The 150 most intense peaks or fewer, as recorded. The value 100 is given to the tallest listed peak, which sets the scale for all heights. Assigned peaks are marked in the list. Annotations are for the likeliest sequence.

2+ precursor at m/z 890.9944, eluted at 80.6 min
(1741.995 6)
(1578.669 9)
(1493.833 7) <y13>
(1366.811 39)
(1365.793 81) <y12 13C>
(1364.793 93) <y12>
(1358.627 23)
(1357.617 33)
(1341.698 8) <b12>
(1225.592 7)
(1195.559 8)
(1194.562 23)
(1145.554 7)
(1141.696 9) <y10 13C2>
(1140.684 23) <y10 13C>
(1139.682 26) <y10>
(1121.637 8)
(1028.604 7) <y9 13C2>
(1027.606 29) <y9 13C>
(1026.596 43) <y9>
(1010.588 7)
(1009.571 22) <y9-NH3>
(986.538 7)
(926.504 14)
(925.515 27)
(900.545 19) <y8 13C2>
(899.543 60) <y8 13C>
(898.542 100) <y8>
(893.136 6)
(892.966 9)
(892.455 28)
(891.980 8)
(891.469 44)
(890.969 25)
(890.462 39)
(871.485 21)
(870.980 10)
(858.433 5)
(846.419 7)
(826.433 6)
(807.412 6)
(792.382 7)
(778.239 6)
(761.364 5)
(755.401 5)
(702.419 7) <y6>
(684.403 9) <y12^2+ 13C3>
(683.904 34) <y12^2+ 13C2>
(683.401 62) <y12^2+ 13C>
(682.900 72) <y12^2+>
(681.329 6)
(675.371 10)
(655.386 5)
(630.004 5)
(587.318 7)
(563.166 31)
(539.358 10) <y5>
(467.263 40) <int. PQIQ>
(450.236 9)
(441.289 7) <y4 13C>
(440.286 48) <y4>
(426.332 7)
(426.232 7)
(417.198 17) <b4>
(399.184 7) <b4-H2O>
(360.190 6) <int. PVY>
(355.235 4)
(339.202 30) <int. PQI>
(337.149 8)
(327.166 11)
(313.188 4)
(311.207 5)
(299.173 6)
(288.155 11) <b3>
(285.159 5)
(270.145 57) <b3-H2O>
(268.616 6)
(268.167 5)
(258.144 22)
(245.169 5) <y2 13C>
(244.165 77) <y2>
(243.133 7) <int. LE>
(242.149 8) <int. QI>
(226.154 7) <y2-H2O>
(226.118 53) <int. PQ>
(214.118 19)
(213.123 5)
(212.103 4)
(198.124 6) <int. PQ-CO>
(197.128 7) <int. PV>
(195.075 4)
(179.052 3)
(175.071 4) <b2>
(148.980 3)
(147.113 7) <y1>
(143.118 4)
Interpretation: SSLEPQIQPVYVPVPK
Reliability: 99%
Molecular formula: C83H133N19O24
Monoisotopic mass: 1779.9771 Da
Explained intensity: 63%
Taxon: Homo sapiens
Observed mass: 1779.974 Da
Residues the ladder does not order: P5-Q6, P9-V10, P13-V14

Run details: The biological source of the sample is Homo sapiens. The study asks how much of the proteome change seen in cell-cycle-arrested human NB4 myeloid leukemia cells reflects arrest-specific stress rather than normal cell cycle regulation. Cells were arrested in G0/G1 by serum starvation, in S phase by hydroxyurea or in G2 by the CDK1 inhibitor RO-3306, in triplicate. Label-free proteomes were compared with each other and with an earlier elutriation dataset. Method used for fragmentation: HCD.